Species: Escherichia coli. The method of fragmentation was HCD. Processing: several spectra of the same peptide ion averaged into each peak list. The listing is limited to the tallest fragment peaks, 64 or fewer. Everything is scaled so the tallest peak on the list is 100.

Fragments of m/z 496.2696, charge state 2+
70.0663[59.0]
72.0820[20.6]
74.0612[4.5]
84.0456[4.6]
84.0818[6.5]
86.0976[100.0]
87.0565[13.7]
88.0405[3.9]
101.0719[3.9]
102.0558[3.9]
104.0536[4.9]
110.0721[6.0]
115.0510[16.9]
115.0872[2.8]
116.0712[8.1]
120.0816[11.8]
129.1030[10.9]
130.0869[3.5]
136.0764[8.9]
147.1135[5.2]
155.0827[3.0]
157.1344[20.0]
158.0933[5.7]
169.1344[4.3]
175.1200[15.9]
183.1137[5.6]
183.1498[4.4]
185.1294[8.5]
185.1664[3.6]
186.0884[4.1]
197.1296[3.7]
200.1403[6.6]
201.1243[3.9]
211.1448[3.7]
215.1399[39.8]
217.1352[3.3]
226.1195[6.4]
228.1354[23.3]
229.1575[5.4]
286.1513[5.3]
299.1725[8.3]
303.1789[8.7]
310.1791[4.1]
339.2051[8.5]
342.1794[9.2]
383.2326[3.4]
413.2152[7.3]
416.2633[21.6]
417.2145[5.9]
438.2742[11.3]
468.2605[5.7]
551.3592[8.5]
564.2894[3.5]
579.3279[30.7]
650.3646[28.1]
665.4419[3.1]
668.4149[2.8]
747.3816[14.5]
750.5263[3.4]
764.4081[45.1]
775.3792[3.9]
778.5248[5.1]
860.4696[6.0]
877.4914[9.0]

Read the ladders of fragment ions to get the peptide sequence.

The precursor ion at m/z 496.2696 carries charge 2+, so its neutral mass is 990.525 Da.

The y series goes from the C-terminus, and its starting value is water plus a proton (19.018):
y1 175.1200: +156.1022 = R
y2 303.1789: +128.0589 = Q
y3 416.2633: +113.0844 = L/I
y4 579.3279: +163.0646 = Y
y5 650.3646: +71.0367 = A
y6 764.4081: +114.0435 = N
y7 877.4914: +113.0833 = L/I
Whole peptide (MH+) minus the last y ion: 114.04 = maybe N, or G + G

Stepping through the b ions from the N-terminus, beginning from a proton (1.007):
b? 115.0510: +114.0437 = maybe N, or G + G
b? 228.1354: +113.0844 = L/I
b? 342.1794: +114.0440 = N
b? 413.2152: +71.0358 = A

The steps fix [114.0437 Da]LNAYLQR, where a mass stands for residues that they leave open. Each L may be isoleucine.

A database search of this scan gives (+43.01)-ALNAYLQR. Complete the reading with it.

114.0437: (+43.01)-A, 114.043 by calculation
Its calculated mass is 990.525 Da, and the precursor gives 990.525.

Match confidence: 99%
Labelled peaks: immonium L/I at 86.0976 | y6 at 764.4081 | y4 at 579.3279 | y5 at 650.3646 | b2 at 228.1354 | y3 at 416.2633 | b1 at 115.0510 | y1 at 175.1200 | y6-17 at 747.3816 | a1 at 87.0565 | b3 at 342.1794 | y7 at 877.4914 | immonium Y at 136.0764 | y2 at 303.1789 | int(LNA) at 299.1725 | b4 at 413.2152 | a2 at 200.1403 | y7-17 at 860.4696 | y1-17 at 158.0933 | y2-17 at 286.1513 | immonium Q-17 at 84.0456 | int(NA) at 186.0884 | immonium Q at 101.0719